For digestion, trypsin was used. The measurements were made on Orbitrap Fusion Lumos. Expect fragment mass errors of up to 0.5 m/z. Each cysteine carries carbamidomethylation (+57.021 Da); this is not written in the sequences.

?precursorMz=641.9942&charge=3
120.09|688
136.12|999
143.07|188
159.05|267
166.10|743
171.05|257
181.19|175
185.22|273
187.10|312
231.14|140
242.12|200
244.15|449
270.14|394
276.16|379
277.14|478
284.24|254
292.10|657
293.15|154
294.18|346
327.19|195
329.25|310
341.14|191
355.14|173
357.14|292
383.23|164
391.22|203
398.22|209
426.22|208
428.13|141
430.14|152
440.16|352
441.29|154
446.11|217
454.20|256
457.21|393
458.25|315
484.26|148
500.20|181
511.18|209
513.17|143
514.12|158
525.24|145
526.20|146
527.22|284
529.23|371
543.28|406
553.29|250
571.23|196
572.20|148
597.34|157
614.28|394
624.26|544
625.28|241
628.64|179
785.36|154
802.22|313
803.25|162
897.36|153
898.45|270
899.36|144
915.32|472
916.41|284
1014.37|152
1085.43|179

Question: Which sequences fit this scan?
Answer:
1) DAGINTDDIVALGLVYQF (firm, 99%)

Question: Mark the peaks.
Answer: 120.09 (F immonium), 136.12 (Y immonium), 159.05 (a2), 166.10 (y1), 187.10 (b2), 244.15 (b3), 276.16 (y2-H2O), 277.14 (y2-NH3), 294.18 (y2), 357.14 (b4), 440.16 (y3-NH3), 454.20 (b5-NH3), 457.21 (y3), 543.28 (b11++), 628.64 (b13++), 802.22 (b8), 803.25 (b8 isotope), 897.36 (b9-H2O), 915.32 (b9), 916.41 (b9 isotope), 1014.37 (b10), 1085.43 (b11)

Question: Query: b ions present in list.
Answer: b2, b3, b4, b8, b9, b10, b11 and b13.

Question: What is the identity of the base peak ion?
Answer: m/z: 136.12 | Ion: Y immonium | Description: the immonium ion of tyrosine